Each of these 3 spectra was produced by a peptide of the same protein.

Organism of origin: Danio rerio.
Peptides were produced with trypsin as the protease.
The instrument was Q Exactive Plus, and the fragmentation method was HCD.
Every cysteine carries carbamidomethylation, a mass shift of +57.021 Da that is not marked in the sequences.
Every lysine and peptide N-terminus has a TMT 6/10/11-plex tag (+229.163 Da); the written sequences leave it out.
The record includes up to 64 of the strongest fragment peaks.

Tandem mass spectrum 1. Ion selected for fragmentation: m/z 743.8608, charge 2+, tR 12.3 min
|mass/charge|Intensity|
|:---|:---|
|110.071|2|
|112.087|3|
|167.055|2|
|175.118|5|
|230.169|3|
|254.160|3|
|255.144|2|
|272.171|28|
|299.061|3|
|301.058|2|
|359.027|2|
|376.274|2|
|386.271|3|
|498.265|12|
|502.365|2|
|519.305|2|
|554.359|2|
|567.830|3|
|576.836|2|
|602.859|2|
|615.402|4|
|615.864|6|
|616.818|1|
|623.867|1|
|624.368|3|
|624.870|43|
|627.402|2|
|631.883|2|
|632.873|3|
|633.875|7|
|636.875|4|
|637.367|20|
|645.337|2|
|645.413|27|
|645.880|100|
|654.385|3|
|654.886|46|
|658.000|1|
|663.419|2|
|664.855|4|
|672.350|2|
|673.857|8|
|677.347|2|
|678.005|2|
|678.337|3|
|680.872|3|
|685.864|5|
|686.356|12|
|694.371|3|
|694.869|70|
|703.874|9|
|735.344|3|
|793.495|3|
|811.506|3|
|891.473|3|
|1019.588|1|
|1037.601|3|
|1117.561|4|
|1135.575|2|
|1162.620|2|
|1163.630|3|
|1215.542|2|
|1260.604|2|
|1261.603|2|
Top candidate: RVS(+79.97)RT(+79.97)PEPR
Confidence in the match: 99%
Next best: n/a
Labelled peaks:
112.087  R-NH3 immonium
175.118  y1
230.169  intact tag
254.160  y2-H2O
255.144  y2-NH3
272.171  y2
386.271  b1
498.265  y4
554.359  b3-H3PO4
694.869  prec-H3PO4 2+
735.344  prec-NH3 2+
891.473  b5-H3PO4
1117.561  b7-H3PO4
1215.542  b7

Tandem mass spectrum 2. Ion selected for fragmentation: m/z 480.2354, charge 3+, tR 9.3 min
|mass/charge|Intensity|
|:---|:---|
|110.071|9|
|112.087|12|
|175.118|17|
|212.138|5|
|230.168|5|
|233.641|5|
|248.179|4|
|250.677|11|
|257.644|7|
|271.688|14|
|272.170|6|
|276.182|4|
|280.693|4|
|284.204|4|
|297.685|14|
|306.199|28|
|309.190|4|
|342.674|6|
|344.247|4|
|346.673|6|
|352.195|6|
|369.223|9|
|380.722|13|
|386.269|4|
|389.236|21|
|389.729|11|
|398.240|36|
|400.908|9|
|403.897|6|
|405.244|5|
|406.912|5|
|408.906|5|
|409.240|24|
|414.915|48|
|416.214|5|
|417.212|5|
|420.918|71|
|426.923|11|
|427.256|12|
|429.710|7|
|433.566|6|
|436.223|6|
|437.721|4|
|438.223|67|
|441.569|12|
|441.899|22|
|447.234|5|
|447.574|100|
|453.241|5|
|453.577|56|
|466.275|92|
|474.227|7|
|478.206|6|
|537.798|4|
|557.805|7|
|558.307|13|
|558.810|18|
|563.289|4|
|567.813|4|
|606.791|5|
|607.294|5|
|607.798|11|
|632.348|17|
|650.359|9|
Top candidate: RRS(+79.97)PS(+79.97)PPPR
Confidence in the match: 99%
Next best: n/a
Labelled peaks:
112.087  R-NH3 immonium
175.118  y1
230.168  intact tag
233.641  y4 2+
271.688  b2 2+
272.170  y2
306.199  b3-H3PO4 2+
346.673  b3-NH3 2+
352.195  y3-NH3
369.223  y3
386.269  b1
438.223  b5-H3PO4 2+
447.574  prec-H3PO4 3+
466.275  y4
474.227  prec-H2O 3+
478.206  b5-H2O 2+
632.348  y6-H3PO4

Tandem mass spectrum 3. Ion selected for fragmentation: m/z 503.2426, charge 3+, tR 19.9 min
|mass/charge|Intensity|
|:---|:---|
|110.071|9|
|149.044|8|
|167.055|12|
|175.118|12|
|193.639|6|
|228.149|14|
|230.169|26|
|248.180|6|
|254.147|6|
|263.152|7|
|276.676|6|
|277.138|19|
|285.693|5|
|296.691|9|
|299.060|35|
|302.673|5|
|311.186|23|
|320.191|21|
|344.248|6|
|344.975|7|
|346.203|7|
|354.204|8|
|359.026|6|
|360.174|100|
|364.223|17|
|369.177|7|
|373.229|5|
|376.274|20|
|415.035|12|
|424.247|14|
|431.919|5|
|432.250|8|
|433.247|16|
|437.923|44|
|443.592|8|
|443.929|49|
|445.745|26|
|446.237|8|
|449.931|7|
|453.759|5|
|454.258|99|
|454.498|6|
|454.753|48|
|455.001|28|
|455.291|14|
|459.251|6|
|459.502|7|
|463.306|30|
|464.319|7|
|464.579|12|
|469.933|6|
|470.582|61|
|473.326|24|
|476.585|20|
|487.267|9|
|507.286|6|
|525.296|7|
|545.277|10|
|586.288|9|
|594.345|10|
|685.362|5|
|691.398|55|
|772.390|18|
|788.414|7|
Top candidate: RS(+79.97)PS(+79.97)PMSK
Confidence in the match: 99%
Next best: n/a
Labelled peaks:
193.639  b1 2+
228.149  b2-H3PO4 2+
230.169  intact tag
276.676  b3-H3PO4 2+
277.138  b2 2+
346.203  y4 2+
360.174  b4-H3PO4 2+
376.274  y1
455.291  b2-H3PO4
463.306  y2
470.582  prec-H3PO4 3+
594.345  y3
691.398  y4

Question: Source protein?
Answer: Serine/arginine repetitive matrix protein 1 (srrm1, E7F1X7).

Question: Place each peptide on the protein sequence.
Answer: RRSPSPPPR (518-526), RSPSPMSK (626-633), RVSRTPEPR (764-772).

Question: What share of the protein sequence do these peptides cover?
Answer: Out of 929 residues, 26; that is 3%.